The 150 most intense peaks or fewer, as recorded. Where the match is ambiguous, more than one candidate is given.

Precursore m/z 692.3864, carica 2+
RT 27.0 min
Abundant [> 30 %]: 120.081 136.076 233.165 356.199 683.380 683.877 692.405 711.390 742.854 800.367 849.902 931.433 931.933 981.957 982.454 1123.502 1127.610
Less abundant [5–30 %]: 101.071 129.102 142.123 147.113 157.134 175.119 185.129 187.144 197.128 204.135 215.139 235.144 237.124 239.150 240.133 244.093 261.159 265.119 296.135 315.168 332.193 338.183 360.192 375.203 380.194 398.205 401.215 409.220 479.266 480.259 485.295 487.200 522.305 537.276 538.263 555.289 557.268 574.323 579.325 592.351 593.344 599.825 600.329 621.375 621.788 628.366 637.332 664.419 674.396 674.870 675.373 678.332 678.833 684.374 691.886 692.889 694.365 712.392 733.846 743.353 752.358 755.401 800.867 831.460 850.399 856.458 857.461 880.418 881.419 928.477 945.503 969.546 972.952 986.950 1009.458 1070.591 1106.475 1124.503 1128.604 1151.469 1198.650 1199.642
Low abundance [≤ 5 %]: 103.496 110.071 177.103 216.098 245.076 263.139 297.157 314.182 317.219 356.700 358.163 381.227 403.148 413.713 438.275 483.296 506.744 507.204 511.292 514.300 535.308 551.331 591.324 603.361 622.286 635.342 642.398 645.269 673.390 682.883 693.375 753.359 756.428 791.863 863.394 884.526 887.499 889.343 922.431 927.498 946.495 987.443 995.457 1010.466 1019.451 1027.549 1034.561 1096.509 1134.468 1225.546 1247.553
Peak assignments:
147.11: y1
204.14: y2
332.19: y3
479.27: y4
592.35: y5
755.40: y6
856.46: y7
969.55: y8
1070.59: y9
1127.61: y10
314.18: b3
129.10: y1-H2O
315.17: y3-NH3
239.15: b2-H2O
240.13: b2-NH3
297.16: b3-NH3
398.21: b4-NH3
511.29: b5-NH3
887.50: b8-H2O
1034.56: b9-H2O
101.07: a1
683.38: precursor-H2O^2
120.08: Imm-F
136.08: Imm-Y
683.88: precursor-H2O^2 M+1
684.37: precursor-H2O^2 M+2
857.46: y7 M+1
1128.60: y10 M+1
Proposed peptide: QKGTITYLFQGK [almost certain, 99%]
Monoisotopic mass: 1382.7558 Da | Precursor mass error: +1.8 ppm | Explained intensity: 21% | Backbone bonds with an ion: 10 of 11 | Source protein: TonB family protein (Celly_0899, F0RDI3) | Residues: 230-241 | Organism: Cellulophaga lytica | Precursor neutral mass: 1382.758 Da

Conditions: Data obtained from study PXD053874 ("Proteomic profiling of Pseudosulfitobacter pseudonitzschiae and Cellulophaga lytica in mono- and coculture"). Species listed for the study: Cellulophaga lytica and Pseudosulfitobacter pseudonitzschiae. Recorded for this sample: material: cells from agar colonies; medium: RMAR agar (1.2% agar). The proteins had been digested by trypsin. MS instrument: Orbitrap Exploris 480 | fragmentation: HCD.